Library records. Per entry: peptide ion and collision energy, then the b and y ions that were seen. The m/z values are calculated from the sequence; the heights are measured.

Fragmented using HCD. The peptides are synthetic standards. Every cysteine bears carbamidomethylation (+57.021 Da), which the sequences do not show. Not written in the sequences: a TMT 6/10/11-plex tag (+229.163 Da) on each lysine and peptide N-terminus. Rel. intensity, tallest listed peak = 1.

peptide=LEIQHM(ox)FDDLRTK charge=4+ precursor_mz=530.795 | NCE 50
	(317.216,0.020) y3++
	(343.254,0.340) b1
	(373.758,0.360) y4++
	(376.276,0.140) y1
	(425.753,0.020) b5++
	(431.271,0.040) y5++
	(472.297,1.000) b2
	(477.323,0.220) y2
	(562.319,0.030) y7++
	(585.381,0.290) b3
	(713.440,0.230) b4
	(746.509,0.020) y4

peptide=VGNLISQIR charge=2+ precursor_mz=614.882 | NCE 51
	(175.119,0.500) y1
	(288.203,0.070) y2
	(329.239,0.170) b1
	(386.260,0.210) b2
	(416.262,0.030) y3
	(500.303,1.000) b3
	(503.294,0.070) y4
	(613.387,0.400) b4
	(616.378,0.030) y5
	(726.471,0.060) b5
	(729.462,0.020) y6
	(813.503,0.020) b6
	(843.505,0.010) y7
	(900.526,0.030) y8

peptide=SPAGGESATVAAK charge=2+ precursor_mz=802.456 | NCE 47
	(317.202,1.000) b1
	(376.276,0.570) y1
	(414.255,0.040) b2
	(447.313,0.470) y2
	(485.292,0.230) b3
	(518.350,0.490) y3
	(599.335,0.180) b5
	(617.418,0.170) y4
	(718.466,0.120) y5
	(728.378,0.320) b6
	(789.503,0.070) y6
	(815.410,0.260) b7
	(876.535,0.050) y7
	(886.447,0.200) b8
	(987.494,0.160) b9
	(1086.563,0.070) b10
	(1157.600,0.040) b11

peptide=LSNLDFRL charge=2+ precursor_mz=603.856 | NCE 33
	(132.102,0.010) y1
	(288.203,0.010) y2
	(343.254,0.080) b1
	(430.286,0.030) b2
	(435.271,1.000) y3
	(538.309,0.090) b7++
	(544.329,0.050) b3
	(657.413,0.040) b4
	(772.440,0.760) b5
	(864.457,0.040) y7
	(919.509,0.020) b6

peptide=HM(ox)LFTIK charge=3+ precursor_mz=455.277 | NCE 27
	(184.118,0.020) b1++
	(245.184,0.050) y2++
	(257.636,0.830) b2++
	(295.707,0.030) y3++
	(314.178,1.000) b3++
	(367.229,0.220) b1
	(369.242,0.020) y4++
	(376.276,0.820) y1
	(387.712,0.260) b4++
	(438.236,0.150) b5++
	(489.360,0.590) y2
	(514.265,0.230) b2
	(590.407,0.840) y3
	(627.349,0.240) b3
	(737.476,0.200) y4
	(774.417,0.050) b4
	(850.560,0.020) y5
	(875.465,0.030) b5

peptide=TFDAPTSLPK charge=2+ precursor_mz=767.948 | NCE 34
	(331.218,0.170) b1
	(376.276,0.060) y1
	(473.328,1.000) y2
	(478.286,0.090) b2
	(586.413,0.070) y3
	(593.313,0.800) b3
	(664.350,0.260) b4
	(673.445,0.060) y4
	(761.403,0.020) b5
	(774.492,0.030) y5
	(862.451,0.030) b6
	(871.545,0.200) y6
	(942.582,0.210) y7
	(949.483,0.070) b7
	(1057.609,0.030) y8
	(1062.567,0.120) b8
	(1204.677,0.030) y9

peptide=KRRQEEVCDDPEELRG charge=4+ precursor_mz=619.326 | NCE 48
	(232.140,0.110) y2
	(345.224,0.650) y3
	(350.685,0.110) y6++
	(386.249,0.190) b5+++
	(429.263,0.170) b6+++
	(474.267,0.400) y4
	(553.972,0.160) b9+++
	(578.869,0.060) b5++
	(592.314,0.120) b10+++
	(603.310,0.440) y5
	(700.362,1.000) y6
	(830.454,0.070) b9++
	(887.967,0.090) b10++